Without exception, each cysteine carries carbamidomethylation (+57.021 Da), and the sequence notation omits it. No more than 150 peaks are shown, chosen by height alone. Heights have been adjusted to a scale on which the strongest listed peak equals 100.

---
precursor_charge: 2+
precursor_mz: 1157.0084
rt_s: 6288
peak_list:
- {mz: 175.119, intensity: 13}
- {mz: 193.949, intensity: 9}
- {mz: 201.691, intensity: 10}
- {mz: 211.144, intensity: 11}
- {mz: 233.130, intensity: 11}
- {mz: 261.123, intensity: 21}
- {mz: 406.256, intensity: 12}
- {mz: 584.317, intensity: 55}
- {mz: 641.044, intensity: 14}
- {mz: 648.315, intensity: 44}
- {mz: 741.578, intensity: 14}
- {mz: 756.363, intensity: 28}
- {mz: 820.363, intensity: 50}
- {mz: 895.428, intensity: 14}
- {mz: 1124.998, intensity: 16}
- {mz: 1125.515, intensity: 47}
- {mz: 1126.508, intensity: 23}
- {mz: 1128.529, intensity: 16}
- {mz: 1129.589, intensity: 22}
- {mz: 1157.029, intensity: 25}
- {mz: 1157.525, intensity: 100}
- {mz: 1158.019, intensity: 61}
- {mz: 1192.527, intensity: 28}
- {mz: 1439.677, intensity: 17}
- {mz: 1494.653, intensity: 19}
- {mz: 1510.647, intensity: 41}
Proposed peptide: YPLEDGQGNFGSIDGDSPAAM(ox)R
Est. probability: 90%
PTMs: oxidation on M21
Molecular formula: C97H145N27O37S
Theoretical neutral mass: 2312.0015 Da
Mass error: +0.3 ppm
Matched intensity: 44%
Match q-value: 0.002
Protein match: DNA gyrase subunit A (gyrA, Q6MRR7)
Interpreted peaks: 175.119 = y1+ | 211.144 = internal PL | 233.130 = a2+ | 261.123 = b2+ | 584.317 = y6-CH4SO+ | 648.315 = y6+ | 756.363 = y8-CH4SO+ | 820.363 = y8+ | 1128.529 = y12-CH4SO+ | 1192.527 = y12+ | 1510.647 = y15+

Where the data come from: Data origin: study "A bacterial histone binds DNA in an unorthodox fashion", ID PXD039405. Recorded for this sample: organism: Bdellovibrio bacteriovorus; material: cells; extract: whole cell extract; method: Q Exactive, HCD, 120 min gradient. Proteins were proteolysed with trypsin. Fragmentation technique: HCD.